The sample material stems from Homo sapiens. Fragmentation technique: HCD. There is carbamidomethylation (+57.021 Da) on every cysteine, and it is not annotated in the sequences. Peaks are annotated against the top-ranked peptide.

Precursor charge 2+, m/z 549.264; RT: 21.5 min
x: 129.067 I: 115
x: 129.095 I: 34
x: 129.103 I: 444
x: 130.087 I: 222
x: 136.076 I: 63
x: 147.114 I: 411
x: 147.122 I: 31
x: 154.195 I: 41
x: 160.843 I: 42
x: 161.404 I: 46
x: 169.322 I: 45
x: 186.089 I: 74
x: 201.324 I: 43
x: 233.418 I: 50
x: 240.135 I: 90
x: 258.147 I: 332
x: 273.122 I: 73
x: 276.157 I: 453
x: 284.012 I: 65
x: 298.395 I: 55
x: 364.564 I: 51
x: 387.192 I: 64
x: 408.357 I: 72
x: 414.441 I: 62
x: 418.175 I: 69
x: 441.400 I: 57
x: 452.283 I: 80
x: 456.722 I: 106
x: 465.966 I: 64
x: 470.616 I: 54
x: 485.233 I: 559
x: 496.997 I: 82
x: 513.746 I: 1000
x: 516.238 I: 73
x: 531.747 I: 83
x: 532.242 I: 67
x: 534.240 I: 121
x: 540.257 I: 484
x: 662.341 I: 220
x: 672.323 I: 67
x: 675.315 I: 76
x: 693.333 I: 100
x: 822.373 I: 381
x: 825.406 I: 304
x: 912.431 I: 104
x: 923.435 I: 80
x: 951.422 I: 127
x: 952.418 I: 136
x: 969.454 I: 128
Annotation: y1+ 147.114; y2+ 276.157; y4+ 534.240; y5+ 662.341; y6+ 825.406; y7+ 912.431; y7++ 456.722; y8+ 969.454; y8++ 485.233; y9++ 513.746; b2+ 129.067; b3+ 186.089; b4+ 273.122; b7+ 693.333; b8+ 822.373; b9+ 951.422; y1-H2O+ 129.103; y1-NH3+ 130.087; y2-H2O+ 258.147; y3-H2O+ 387.192; y4-H2O+ 516.238; b5-H2O+ 418.175; b7-H2O+ 675.315; parent-H2O++ 540.257; immonium Y 136.076; b9+ M+1 952.418
Best match: AGGSYKEEEK
How sure: 0.99
Intensity explained: 82%; Species: Homo sapiens